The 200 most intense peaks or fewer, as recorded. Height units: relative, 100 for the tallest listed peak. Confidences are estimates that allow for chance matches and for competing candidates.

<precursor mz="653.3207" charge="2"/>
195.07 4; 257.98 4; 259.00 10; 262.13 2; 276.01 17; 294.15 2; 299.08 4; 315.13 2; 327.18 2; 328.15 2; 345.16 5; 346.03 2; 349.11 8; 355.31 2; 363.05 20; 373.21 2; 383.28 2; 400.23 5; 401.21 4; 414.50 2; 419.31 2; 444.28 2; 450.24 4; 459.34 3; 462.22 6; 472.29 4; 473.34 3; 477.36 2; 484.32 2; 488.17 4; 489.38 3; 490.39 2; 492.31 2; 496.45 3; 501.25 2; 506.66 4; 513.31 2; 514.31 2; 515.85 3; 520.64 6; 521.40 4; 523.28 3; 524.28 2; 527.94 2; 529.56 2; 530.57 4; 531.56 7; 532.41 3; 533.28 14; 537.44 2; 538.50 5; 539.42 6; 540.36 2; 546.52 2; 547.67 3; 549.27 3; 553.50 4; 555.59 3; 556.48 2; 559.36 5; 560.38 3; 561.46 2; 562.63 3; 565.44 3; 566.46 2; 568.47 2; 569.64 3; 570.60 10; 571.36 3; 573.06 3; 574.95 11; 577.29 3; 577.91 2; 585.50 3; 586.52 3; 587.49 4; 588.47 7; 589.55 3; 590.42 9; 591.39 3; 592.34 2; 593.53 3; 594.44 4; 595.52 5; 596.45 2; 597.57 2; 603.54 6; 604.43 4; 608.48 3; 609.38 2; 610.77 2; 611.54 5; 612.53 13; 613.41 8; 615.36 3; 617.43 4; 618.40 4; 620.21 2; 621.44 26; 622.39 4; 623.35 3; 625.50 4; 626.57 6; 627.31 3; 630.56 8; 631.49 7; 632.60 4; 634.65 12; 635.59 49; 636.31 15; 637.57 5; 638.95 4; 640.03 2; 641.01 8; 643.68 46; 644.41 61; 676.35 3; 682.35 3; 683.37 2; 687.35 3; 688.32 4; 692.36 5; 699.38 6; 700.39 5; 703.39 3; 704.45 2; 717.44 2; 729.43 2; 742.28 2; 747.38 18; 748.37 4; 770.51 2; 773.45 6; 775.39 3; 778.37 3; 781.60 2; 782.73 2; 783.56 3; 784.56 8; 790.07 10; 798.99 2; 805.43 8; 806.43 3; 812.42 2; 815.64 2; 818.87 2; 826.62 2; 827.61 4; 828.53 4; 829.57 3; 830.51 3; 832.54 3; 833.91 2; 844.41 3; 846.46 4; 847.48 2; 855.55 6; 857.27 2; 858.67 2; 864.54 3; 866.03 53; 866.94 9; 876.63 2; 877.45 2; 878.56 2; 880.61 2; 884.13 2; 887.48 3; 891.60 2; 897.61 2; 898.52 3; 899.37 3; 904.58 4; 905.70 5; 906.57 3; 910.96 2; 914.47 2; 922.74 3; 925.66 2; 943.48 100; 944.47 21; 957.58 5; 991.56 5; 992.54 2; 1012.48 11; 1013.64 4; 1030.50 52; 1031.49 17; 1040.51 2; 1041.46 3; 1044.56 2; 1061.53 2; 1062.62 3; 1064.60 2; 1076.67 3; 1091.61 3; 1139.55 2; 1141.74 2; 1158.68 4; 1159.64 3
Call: M(+15.99)QSPVVDALSDK (secure)
PTMs: oxidation on M1; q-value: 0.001; Neutral mass: 1304.627 Da; Order not fixed by the main ion series: M1-Q2, V6-D7, D11-K12
Fragment ions: [(259.00, "b2-NH3"), (262.13, "y2"), (276.01, "b2"), (349.11, "y3"), (363.05, "b3"), (462.22, "y4"), (533.28, "y5"), (644.41, "precursor-H2O++"), (747.38, "y7"), (748.37, "y7 M+1"), (844.41, "b8"), (846.46, "y8"), (847.48, "y8 M+1"), (943.48, "y9"), (944.47, "y9 M+1"), (1012.48, "y10-H2O"), (1013.64, "y10-H2O M+1"), (1030.50, "y10"), (1031.49, "y10 M+1")]

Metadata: Proteins were cut into peptides with trypsin. Acquisition: CID on LTQ Orbitrap Velos. Expect fragment mass errors of up to 0.5 m/z.